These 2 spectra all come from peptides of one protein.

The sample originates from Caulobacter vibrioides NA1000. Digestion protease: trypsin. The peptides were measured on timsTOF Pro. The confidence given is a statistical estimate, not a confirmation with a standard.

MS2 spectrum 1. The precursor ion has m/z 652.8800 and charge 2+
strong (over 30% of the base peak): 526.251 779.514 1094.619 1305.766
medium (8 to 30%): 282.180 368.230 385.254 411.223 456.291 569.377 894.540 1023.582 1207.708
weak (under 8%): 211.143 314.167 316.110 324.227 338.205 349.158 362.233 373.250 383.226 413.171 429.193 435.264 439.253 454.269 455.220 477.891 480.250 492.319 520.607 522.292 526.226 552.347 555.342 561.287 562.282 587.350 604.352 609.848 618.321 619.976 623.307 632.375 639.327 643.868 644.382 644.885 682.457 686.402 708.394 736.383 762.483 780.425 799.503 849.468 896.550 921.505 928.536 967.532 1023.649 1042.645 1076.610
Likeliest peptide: PLAEDPLLAPLR
Est. probability: 0.99
Peak assignments: 779.514 = y7; 526.251 = b5; 1094.619 = y10; 456.291 = y4; 411.223 = b4; 1023.582 = y9; 894.540 = y8; 569.377 = y5; 282.180 = b3; 385.254 = y3; 1207.708 = y11; 368.230 = y3-17; 383.226 = a4; 849.468 = b8; 439.253 = y8-17(2+); 682.457 = y6; 211.143 = b2; 492.319 = int(PLLAP); 604.352 = y11(2+); 708.394 = a7; 552.347 = y5-17; 324.227 = int(PLL); 623.307 = b6; 762.483 = y7-17; 1076.610 = y10-18; 314.167 = int(LAE); 736.383 = b7; 643.868 = parent-18(2+)

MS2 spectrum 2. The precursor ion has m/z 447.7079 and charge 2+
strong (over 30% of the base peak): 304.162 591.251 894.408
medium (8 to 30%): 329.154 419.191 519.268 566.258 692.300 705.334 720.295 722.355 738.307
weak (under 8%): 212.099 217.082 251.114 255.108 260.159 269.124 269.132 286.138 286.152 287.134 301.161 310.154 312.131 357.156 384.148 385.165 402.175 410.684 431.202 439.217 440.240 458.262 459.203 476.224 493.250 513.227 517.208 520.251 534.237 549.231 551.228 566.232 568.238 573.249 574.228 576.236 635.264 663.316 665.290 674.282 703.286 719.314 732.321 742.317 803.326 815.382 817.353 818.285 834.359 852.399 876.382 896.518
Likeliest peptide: GDRFDER
Est. probability: 0.99
Peak assignments: 894.408 = parent; 591.251 = b5; 304.162 = y2; 566.258 = y4; 722.355 = y5; 705.334 = y5-17; 419.191 = y3; 329.154 = b3; 720.295 = b6; 692.300 = a6; 312.131 = b3-17; 476.224 = b4; 287.134 = y2-17; 286.152 = y2-18; 549.231 = y4-17; 574.228 = b5-17; 301.161 = a3; 410.684 = y6-17(2+); 459.203 = b4-17

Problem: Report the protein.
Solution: Conserved hypothetical cytosolic protein (CCNA_01109, A0A0H3C8N6).

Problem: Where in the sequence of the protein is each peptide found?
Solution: PLAEDPLLAPLR (197-208), GDRFDER (550-556).

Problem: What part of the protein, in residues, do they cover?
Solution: The protein has 596 residues and they cover 19 of them (3%).